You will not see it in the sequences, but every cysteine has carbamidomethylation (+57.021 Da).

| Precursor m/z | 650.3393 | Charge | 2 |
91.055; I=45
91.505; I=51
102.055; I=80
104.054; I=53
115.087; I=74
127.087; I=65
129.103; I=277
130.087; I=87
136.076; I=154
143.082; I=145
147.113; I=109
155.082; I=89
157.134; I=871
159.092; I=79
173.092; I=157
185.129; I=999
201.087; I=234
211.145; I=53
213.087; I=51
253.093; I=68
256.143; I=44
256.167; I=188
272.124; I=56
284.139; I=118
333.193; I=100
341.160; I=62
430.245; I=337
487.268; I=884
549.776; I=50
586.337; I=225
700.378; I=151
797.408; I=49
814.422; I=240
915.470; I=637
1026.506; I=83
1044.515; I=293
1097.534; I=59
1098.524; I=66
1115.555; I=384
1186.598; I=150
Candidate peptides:
1. LAAETNNVGPWK 99%
Molecular formula: C58H90N16O18
Monoisotopic mass: 1298.6619 Da
Error: +1.7 ppm
Explained intensity: 93%
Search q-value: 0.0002
Residues whose order the peaks leave open: none
Annotated peaks:
91.055; I=45 unassigned
91.505; I=51 unassigned
102.055; I=80 imm E
104.054; I=53 unassigned
115.087; I=74 int AA-CO
127.087; I=65 int GP-CO
129.103; I=277 y1-H2O
130.087; I=87 y1-NH3
136.076; I=154 unassigned
143.082; I=145 int AA
147.113; I=109 y1
155.082; I=89 int GP
157.134; I=871 a2
159.092; I=79 imm W
173.092; I=157 int AE-CO
185.129; I=999 b2
201.087; I=234 int AE
211.145; I=53 unassigned
213.087; I=51 unassigned
253.093; I=68 unassigned
256.143; I=44 int PW-CO
256.167; I=188 b3
272.124; I=56 int AAE
284.139; I=118 int PW
333.193; I=100 y2
341.160; I=62 int GPW
430.245; I=337 y3
487.268; I=884 y4
549.776; I=50 unassigned
586.337; I=225 y5
700.378; I=151 y6
797.408; I=49 unassigned
814.422; I=240 y7
915.470; I=637 y8
1026.506; I=83 y9-H2O
1044.515; I=293 y9
1097.534; I=59 y10-H2O
1098.524; I=66 y10-NH3
1115.555; I=384 y10
1186.598; I=150 y11

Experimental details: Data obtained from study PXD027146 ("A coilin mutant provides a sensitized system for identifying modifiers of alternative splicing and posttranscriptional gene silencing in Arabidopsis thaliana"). Source organism: Arabidopsis thaliana. Conditions of this sample: strain: Col-0; material: seedlings; time: 2 weeks old. Protein digestion was performed with trypsin. Recorded with HCD fragmentation (instrument: Q Exactive).